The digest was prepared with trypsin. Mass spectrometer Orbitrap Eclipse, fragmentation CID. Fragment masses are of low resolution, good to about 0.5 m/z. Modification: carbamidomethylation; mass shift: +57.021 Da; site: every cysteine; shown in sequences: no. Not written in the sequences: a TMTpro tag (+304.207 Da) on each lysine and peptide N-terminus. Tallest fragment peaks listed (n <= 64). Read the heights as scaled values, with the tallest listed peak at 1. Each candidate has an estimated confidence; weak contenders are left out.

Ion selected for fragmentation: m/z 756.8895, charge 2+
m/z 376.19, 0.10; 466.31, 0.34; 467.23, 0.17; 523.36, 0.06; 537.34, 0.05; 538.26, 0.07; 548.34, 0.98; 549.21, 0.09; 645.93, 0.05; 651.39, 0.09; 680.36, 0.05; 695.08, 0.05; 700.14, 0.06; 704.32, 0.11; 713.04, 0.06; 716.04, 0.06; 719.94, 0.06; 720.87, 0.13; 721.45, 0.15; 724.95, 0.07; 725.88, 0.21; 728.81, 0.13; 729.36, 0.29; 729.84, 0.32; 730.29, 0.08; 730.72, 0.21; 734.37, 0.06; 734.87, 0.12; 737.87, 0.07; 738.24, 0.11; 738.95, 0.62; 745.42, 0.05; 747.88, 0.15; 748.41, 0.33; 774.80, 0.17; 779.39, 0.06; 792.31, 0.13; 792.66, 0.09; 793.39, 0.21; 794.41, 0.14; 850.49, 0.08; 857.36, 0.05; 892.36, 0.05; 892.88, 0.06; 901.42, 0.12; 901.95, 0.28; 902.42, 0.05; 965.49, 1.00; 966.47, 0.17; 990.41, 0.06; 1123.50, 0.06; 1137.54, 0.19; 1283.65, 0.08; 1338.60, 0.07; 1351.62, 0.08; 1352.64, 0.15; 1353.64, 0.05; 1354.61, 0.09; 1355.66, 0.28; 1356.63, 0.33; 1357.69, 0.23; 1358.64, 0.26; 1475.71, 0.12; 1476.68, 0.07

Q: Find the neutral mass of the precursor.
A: The value is 1511.764 Da, the product of (m/z − 1.00728) and 2.

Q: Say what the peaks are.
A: 548.34 [y5], 734.37 [y7 +AD], 990.41 [y9 +QQ], 1137.54 [y10 +F], 376.19 [b1 +A], 523.36 [b2 +F], 651.39 [b3 +Q], 779.39 [b4 +Q], 850.49 [b5 +A], 965.49 [b6 +D], 1123.50 [b8 +GT], 1338.60 [b10 +TN], 747.88 [prec-H2O^2], 549.21 [y5+i], 966.47 [b6+i]

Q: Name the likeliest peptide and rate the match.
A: AFQQADGTTNR 0.99

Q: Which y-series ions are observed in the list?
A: y5, y7, y9 and y10.

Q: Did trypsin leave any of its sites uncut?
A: None were missed.

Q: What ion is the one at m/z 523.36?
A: m/z 523.36 is identified as b2, representing the first 2 residues (AF), charge 1+.

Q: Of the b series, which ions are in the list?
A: b1, b2, b3, b4, b5, b6, b8 and b10.